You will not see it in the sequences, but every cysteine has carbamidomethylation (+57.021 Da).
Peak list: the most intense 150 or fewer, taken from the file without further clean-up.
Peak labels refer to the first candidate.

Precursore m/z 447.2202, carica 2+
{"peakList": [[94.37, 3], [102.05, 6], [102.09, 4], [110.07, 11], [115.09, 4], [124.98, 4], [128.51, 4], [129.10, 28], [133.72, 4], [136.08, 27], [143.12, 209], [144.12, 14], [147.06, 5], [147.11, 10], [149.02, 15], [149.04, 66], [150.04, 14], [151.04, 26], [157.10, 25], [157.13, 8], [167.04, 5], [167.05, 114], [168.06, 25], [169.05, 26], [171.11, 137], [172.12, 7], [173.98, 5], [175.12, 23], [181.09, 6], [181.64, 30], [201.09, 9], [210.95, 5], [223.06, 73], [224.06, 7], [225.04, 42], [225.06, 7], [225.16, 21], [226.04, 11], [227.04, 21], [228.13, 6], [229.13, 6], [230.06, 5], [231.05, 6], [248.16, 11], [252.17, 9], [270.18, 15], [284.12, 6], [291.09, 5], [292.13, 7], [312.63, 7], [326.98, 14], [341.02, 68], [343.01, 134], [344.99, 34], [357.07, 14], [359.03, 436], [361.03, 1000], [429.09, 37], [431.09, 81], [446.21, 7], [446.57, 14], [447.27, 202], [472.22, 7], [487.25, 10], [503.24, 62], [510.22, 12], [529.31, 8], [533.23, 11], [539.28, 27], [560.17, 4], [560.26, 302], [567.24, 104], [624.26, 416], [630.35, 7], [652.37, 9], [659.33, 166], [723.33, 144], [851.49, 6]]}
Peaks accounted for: 624.26 is y6; 560.26 is y6-CH4SO; 143.12 is a2; 659.33 is y7-CH4SO; 723.33 is y7; 171.11 is b2; 567.24 is y5; 503.24 is y5-CH4SO; 175.12 is y1; 270.18 is b3; 144.12 is a2 iso1; 510.22 is y4; 252.17 is b3-H2O; 172.12 is b2 iso1; 312.63 is y6++; 284.12 is y5++
First choice: GIVGGGM[+15.9949]MR
P(correct): 50%
Other contenders: GIVGGGMM[+15.9949]R (confidence 50%)
The site of the modification is ambiguous.
Neutral mass: 892.426 Da

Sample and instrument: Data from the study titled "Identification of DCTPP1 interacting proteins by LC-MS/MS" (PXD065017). The sample under study is from Homo sapiens. Sample conditions: strain: HTR-8/SVneo; material: cell lysate; treatment: anti-HA immunoprecipitation; extract: anti-HA immunoprecipitate, in-gel tryptic digest. The digest was prepared with trypsin. Data acquired on Orbitrap Eclipse. Charge deconvolution was applied to those fragments whose charge was readable.